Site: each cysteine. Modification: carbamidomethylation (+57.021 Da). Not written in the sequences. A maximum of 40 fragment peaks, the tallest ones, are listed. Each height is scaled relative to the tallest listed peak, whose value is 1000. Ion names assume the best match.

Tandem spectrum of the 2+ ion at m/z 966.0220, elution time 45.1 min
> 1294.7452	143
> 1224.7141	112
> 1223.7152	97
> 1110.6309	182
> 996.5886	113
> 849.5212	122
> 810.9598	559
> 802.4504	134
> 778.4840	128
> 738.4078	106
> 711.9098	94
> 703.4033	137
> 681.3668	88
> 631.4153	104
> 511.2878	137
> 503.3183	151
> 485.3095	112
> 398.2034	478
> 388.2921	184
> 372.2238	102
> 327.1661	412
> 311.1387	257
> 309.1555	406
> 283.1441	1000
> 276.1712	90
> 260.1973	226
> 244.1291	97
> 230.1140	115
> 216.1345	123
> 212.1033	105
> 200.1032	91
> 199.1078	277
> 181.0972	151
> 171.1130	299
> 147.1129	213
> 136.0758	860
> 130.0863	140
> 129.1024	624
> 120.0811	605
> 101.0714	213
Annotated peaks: imm(Q) at 101.0714, imm(F) at 120.0811, y1-H2O at 129.1024, y1-NH3 at 130.0863, imm(Y) at 136.0758, y1 at 147.1129, internal-PT-CO at 171.1130, internal-PT-H2O at 181.0972, internal-PT at 199.1078, internal-QA at 200.1032, internal-TQ-H2O at 212.1033, internal-KD-CO at 216.1345, internal-TQ at 230.1140, internal-KD at 244.1291, y2 at 260.1973, internal-FK at 276.1712, a2 at 283.1441, internal-PTQ-H2O at 309.1555, b2 at 311.1387, internal-PTQ at 327.1661, internal-KDK at 372.2238, y3 at 388.2921, internal-PTQA at 398.2034, y4-H2O at 485.3095, y4 at 503.3183, internal-PTQAL at 511.2878, y5 at 631.4153, y12++ at 711.9098, y6 at 778.4840, y14-NH3++ at 802.4504, y14++ at 810.9598, y7 at 849.5212, y8 at 996.5886, y9 at 1110.6309, y10 at 1223.7152, y10 13C at 1224.7141, y11 at 1294.7452
Candidate peptides:
* YFPTQALNFAFKDKIK, probability 0.99
PTMs: none
Elemental formula: C94H139N21O23
Mass error: -3.0 ppm
Share of listed intensity explained: 97%
Bonds covered: 13 of 15
From protein: ADP/ATP translocase (BOX15_Mlig015634g1, A0A267FYQ0)
Location: 87-102
Taxon: Macrostomum lignano
Order not shown by the fragments: Y1-F2, P3-T4

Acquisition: The sample under study is from Macrostomum lignano. Recorded for this sample: strain: DV1. Protein digestion was performed with trypsin. Acquisition details: instrument Q Exactive, fragmentation HCD.